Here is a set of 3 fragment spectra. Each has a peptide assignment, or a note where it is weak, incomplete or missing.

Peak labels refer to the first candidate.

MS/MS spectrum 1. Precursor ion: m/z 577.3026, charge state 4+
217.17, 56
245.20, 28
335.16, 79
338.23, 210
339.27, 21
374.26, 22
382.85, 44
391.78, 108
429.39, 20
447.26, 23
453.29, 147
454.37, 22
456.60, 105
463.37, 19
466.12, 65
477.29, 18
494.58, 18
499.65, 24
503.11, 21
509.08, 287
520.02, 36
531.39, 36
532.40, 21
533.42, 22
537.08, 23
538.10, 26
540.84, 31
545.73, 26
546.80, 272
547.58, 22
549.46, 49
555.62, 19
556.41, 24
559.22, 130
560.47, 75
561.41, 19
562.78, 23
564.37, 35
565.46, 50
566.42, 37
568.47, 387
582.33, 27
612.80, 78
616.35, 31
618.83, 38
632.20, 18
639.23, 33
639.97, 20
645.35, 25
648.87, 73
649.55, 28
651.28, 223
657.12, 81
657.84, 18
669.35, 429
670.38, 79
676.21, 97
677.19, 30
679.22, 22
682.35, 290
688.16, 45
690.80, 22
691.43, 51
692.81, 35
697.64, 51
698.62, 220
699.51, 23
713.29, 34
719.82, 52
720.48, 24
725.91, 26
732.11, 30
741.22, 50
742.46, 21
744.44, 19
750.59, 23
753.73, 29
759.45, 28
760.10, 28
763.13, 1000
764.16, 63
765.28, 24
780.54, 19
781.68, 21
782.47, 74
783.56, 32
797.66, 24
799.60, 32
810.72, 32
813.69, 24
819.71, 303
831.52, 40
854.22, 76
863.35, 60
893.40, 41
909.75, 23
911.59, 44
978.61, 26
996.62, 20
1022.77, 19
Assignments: 245.20: b2, 338.23: y2, 374.26: b3, 391.78: y6 2+, 453.29: y3, 454.37: y3 isotope, 456.60: y7 2+, 509.08: b13 3+, 546.80: b14 3+, 582.33: y4, 616.35: b5, 651.28: y5-H2O or b17-H2O 3+, 657.12: b17 3+, 669.35: y5, 670.38: y5 isotope, 682.35: y17-H2O 3+, 698.62: b12 2+, 744.44: b6, 763.13: b13 2+, 782.47: y6, 783.56: y6 isotope, 819.71: b14 2+, 911.59: y7
Candidate: MIEIEKPKVDIVELSEDYR (99%)
Elemental formula: C102H168N24O34S
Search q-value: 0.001
Protein match: DNA-directed RNA polymerase subunit alpha (rpoA, Q18CI5)
Protein's organism: Clostridioides difficile

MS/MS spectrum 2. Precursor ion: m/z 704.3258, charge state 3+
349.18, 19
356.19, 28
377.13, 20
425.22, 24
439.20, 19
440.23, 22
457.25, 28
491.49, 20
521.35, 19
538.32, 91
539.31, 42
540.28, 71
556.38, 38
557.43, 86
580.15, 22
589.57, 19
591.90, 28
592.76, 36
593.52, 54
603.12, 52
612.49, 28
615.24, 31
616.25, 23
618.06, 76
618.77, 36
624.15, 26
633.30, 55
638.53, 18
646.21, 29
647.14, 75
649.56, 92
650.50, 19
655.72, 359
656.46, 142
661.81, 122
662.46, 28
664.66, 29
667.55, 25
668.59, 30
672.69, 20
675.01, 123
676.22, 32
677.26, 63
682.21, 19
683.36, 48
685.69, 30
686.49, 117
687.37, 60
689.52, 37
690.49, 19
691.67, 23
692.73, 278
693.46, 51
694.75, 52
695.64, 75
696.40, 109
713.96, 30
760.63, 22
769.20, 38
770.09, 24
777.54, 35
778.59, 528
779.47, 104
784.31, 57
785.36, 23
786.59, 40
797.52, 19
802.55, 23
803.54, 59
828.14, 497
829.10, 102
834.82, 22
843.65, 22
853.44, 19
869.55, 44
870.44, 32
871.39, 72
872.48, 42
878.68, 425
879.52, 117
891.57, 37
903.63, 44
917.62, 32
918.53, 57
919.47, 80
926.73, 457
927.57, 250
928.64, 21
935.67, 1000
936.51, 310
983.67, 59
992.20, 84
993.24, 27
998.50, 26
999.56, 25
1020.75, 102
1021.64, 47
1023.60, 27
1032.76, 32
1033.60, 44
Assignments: 356.19: b4, 425.22: y3, 457.25: b5, 538.32: b6-H2O, 540.28: y4, 556.38: b6, 557.43: y9 2+, 649.56: y11 2+, 661.81: y17 3+, 778.59: y13 2+, 784.31: y6, 785.36: y6 isotope, 828.14: y14 2+, 871.39: y7, 872.48: y7 isotope, 878.68: y15 2+, 935.67: y16 2+, 992.20: y17 2+, 998.50: b10, 1020.75: y18 2+
Candidate: AGINTVEELANKSEDDM[+15.9949]MK (60%); alternatively AGINTVEELANKSEDDMM[+15.9949]K (35%)
The site of the modification is ambiguous.
Protein match: DNA-directed RNA polymerase subunit alpha (rpoA, Q18CI5)
Protein's organism: Clostridioides difficile

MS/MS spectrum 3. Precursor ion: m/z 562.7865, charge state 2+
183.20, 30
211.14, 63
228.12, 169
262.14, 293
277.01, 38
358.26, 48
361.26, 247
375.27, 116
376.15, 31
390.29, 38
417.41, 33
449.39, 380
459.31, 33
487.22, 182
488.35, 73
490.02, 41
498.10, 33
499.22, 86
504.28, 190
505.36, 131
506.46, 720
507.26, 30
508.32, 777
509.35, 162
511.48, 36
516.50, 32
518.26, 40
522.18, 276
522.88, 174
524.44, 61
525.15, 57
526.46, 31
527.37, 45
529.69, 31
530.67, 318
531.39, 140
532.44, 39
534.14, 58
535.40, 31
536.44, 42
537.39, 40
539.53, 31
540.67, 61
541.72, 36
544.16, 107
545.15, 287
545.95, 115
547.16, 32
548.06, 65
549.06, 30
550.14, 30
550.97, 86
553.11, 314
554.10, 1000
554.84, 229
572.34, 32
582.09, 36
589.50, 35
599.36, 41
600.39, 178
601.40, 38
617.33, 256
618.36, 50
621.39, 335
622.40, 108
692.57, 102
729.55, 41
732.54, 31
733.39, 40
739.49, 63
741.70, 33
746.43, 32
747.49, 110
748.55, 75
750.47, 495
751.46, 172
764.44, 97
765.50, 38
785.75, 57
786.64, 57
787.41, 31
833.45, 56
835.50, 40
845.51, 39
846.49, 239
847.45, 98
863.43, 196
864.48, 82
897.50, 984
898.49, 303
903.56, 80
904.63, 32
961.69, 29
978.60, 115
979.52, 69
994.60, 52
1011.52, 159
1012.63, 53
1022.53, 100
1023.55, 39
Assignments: 211.14: b2-NH3, 228.12: b2, 262.14: y2, 358.26: b3-NH3, 361.26: y3, 375.27: b3, 376.15: b3 isotope, 449.39: y7 2+, 487.22: b4-NH3, 488.35: b4-NH3 isotope, 504.28: b4, 506.46: y8 2+, 508.32: y4, 509.35: y4 isotope, 554.10: parent-H2O 2+, 599.36: b5-H2O, 600.39: b5-NH3, 601.40: b5-NH3 isotope, 617.33: b5, 618.36: b5 isotope, 621.39: y5, 622.40: y5 isotope, 733.39: y6-NH3, 746.43: b6-H2O, 750.47: y6, 751.46: y6 isotope, 764.44: b6, 765.50: b6 isotope, 835.50: a7, 845.51: b7-H2O, 846.49: b7-NH3, 847.45: b7-NH3 isotope, 863.43: b7, 864.48: b7 isotope, 897.50: y7, 898.49: y7 isotope, 978.60: b8, 979.52: b8 isotope, 1011.52: y8, 1012.63: y8 isotope
Candidate: LNM[+15.9949]EIFVDK (99%)
Elemental formula: C50H81N11O16S
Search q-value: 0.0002
Protein match: DNA-directed RNA polymerase subunit alpha (rpoA, Q18CI5)
Protein's organism: Clostridioides difficile

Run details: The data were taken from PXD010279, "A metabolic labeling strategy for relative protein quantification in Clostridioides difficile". The analysed material came from Clostridioides difficile 630. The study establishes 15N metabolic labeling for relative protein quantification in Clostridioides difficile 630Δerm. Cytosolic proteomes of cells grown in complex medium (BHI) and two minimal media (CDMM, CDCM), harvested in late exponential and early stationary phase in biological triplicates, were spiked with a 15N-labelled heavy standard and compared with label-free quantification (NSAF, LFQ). The sample: strain: 630Δerm; material: cells; extract: cytosolic protein fraction; medium: brain heart infusion (BHI) complex medium; time: late exponential phase; internal standard: 15N-labelled cells grown on 15N-CDCM. Enzymatic digestion was performed using trypsin. Acquired on LTQ Orbitrap Velos with CID. Fragment tolerance: 0.5 m/z.